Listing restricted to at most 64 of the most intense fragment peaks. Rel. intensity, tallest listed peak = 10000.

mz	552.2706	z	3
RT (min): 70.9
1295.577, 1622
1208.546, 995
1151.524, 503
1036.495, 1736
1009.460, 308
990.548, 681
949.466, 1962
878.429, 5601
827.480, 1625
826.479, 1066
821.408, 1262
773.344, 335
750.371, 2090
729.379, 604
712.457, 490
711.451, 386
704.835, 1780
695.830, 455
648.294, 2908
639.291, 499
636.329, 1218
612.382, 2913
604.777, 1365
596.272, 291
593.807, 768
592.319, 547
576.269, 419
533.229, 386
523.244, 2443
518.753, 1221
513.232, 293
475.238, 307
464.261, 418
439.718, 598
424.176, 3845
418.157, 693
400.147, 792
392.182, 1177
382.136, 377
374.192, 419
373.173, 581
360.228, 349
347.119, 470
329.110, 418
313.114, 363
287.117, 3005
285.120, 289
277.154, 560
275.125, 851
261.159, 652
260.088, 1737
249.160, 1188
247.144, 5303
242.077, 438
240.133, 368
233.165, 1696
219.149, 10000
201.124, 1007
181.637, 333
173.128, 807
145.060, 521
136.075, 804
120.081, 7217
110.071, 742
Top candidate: VFLSGDSAGANIVHHM, 99%
Formula: C72H111N21O22S
Theoretical neutral mass: 1653.7933 Da
Intensity explained: 79%
Backbone bonds with an ion: 13 of 15
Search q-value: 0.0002
Neutral mass: 1653.790 Da
Termini: one end was not made by the enzyme
Explained peaks: 110.071 [immonium H]; 120.081 [immonium F]; 145.060 [int(SG)]; 173.128 [int(LS-CO)]; 201.124 [int(LS)]; 219.149 [a2+]; 233.165 [int(FL-CO)]; 242.077 [int(SGD-H2O)]; 247.144 [b2+]; 260.088 [int(SGD)]; 261.159 [int(FL)]; 275.125 [int(HH)]; 287.117 [y2+]; 347.119 [int(SGDS)]; 360.228 [b3+]; 373.173 [int(LSGD)]; 374.192 [int(VHH)]; 424.176 [y3+]; 439.718 [y8++]; 464.261 [int(NIVH)]; 475.238 [y9++]; 518.753 [y10++]; 523.244 [y4+]; 576.269 [y11++]; 604.777 [y12++]; 636.329 [y5+]; 639.291 [y13-H2O++]; 648.294 [y13++]; 695.830 [y14-H2O++]; 704.835 [y14++]; 750.371 [y6+]; 821.408 [y7+]; 878.429 [y8+]; 949.466 [y9+]; 1036.495 [y10+]; 1151.524 [y11+]; 1208.546 [y12+]; 1295.577 [y13+]

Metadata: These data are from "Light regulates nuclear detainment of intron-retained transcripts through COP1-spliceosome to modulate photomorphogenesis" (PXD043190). Sample source (organism): Arabidopsis thaliana. Sample details: genotype: DCS2 overexpression (YFP tag); treatment: immunoprecipitation bait DCS2 (YFP tag). enzyme=trypsin. Precursors were fragmented using HCD; instrument: Orbitrap Fusion.